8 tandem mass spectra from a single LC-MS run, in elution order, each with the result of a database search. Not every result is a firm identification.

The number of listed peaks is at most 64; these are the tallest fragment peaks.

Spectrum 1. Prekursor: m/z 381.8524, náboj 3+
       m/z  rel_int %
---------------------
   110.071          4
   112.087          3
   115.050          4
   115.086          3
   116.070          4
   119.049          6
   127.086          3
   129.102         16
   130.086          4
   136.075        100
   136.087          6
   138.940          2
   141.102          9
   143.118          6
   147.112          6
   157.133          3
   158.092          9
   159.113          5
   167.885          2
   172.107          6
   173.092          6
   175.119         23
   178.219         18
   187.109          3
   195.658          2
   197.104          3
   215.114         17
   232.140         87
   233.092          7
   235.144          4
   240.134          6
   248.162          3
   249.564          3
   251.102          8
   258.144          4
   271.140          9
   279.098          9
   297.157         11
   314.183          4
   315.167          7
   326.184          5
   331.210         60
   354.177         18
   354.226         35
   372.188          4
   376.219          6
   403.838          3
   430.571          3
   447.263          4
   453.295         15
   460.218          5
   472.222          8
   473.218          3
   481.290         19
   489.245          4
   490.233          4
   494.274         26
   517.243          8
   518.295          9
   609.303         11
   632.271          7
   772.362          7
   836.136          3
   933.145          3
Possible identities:
1) EK(+114.04)YDYVGR: 0.99
Matched peaks: 112.087 (imm R-NH3), 136.075 (imm Y), 158.092 (y1-NH3), 175.119 (y1), 215.114 (y2-NH3), 232.140 (y2), 251.102 (YD-CO internal), 279.098 (YD internal), 314.183 (y3-NH3), 331.210 (y3), 354.177 (b2-H2O), 372.188 (b2), 494.274 (y4), 517.243 (b3-H2O), 609.303 (y5), 632.271 (b4-H2O), 772.362 (y6)

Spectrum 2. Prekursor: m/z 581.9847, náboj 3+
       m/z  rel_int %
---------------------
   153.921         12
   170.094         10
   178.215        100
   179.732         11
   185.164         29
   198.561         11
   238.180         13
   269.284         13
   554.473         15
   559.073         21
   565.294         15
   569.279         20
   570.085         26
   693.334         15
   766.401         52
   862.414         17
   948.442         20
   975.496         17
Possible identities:
1) VLSQK(+114.04)VIAHSEYQK: 0.60
Matched peaks: 185.164 (a2), 766.401 (y12^2), 862.414 (y7), 975.496 (y8)

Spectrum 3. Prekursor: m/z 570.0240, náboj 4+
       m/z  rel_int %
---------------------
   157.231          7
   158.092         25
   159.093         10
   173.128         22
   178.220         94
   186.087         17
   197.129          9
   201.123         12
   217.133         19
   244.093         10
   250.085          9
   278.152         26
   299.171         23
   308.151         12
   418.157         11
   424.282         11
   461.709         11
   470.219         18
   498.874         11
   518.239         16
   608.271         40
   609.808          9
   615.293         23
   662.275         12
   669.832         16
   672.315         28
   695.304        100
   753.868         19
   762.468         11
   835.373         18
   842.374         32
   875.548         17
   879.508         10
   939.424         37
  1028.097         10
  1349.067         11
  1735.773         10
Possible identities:
1) NALIHK(+114.04)SSVNC(+57.02)PFSSQDMK: 0.90
Matched peaks: 158.092 (a2), 186.087 (b2), 244.093 (QD internal), 278.152 (y2), 299.171 (b3), 418.157 (SSQD internal), 470.219 (y8^2), 608.271 (y5), 662.275 (PFSSQD internal), 669.832 (b11^2), 695.304 (y6), 842.374 (y7), 939.424 (y8)

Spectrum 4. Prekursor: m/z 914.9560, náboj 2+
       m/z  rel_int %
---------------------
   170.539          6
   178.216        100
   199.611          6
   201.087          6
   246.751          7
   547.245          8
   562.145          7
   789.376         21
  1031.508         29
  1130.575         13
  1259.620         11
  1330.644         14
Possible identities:
1) LDVGNAEVK(+114.04)LEEENR: 0.90
Matched peaks: 201.087 (AE internal), 547.245 (y4), 789.376 (y6), 1031.508 (y7), 1130.575 (y8), 1259.620 (y9), 1330.644 (y10)

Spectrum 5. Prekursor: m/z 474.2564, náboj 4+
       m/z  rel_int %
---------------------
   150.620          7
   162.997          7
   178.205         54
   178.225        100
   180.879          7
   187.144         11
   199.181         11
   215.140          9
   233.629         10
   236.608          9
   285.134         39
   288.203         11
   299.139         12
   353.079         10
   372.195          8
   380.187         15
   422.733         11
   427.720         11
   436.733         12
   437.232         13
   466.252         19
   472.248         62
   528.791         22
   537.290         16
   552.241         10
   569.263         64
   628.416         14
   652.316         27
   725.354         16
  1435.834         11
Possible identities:
1) HHFLHSLALLGVPHC(+57.02)R: 0.90
Matched peaks: 236.608 (y3^2), 285.134 (y4^2), 380.187 (b6^2), 427.720 (b7-H2O^2), 436.733 (b7^2), 437.232 (b7^2 13C), 472.248 (b8^2), 528.791 (b9^2), 552.241 (y4-NH3), 569.263 (y4), 725.354 (y6)

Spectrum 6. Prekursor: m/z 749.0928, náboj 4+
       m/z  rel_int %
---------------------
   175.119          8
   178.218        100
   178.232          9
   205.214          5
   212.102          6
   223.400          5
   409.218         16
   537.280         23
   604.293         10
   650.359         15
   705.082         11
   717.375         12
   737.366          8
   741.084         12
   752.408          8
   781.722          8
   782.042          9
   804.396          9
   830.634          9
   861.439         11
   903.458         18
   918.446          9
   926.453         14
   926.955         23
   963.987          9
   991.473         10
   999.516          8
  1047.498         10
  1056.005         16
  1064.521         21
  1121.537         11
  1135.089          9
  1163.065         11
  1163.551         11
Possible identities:
1) NPGNQAAYEHFETM(+15.99)K(+114.04)NQWIDNVEK: 0.60
Matched peaks: 212.102 (b2), 604.293 (y5), 717.375 (y6), 903.458 (y7)

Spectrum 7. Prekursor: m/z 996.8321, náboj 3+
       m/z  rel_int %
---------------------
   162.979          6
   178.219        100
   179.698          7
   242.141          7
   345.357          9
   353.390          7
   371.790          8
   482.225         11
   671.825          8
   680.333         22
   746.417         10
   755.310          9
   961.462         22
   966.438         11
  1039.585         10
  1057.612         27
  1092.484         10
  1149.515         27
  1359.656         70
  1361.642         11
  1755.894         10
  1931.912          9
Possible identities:
1) IYK(+114.04)VGAPTIPDSC(+57.02)LPLGMSQEDNQLK: 0.60
Matched peaks: 671.825 (y12-NH3^2), 680.333 (y12^2), 746.417 (b6), 961.462 (y8), 966.438 (y17^2), 1039.585 (b9-H2O), 1057.612 (b9), 1092.484 (y9), 1149.515 (y10), 1359.656 (y12), 1931.912 (y17)

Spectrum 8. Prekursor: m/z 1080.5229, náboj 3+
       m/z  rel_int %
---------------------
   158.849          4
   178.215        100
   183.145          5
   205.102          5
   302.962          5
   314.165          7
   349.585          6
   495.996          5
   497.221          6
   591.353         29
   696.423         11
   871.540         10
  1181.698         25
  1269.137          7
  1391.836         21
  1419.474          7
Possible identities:
1) TMLEDLGMDDEGDDDPVPLPNVNAAILK(+114.04)K: 0.50
2) TMLEDLGMDDEGDDDPVPLPNVNAAILKK(+114.04): 0.10
These differ only in where the modification sits.
Matched peaks (best match): 205.102 (a2), 591.353 (y10^2), 696.423 (y12^2), 871.540 (y7), 1181.698 (y10), 1391.836 (y12)

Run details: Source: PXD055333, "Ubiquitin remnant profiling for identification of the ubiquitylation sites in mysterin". In terms of species, the sample is from Homo sapiens. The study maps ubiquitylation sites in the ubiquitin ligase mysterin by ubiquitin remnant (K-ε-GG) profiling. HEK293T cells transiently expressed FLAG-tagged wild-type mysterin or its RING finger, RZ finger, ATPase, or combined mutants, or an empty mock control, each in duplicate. HEK293T lysates trypsin-digested; K-ε-GG ubiquitin remnant peptides enriched (PTMScan kit); EASY-nLC 1200 C18 120-min gradient; Orbitrap Fusion Lumos DDA, HCD 30%. Experimental condition: strain: HEK293T; material: cells; genotype: mysterin ATPase mutant (K2426A/K2775A) overexpression; extract: K-ε-GG ubiquitin remnant peptide enrichment. Proteolytic enzyme: trypsin. The spectra come from Orbitrap Fusion Lumos, and fragmentation was by HCD.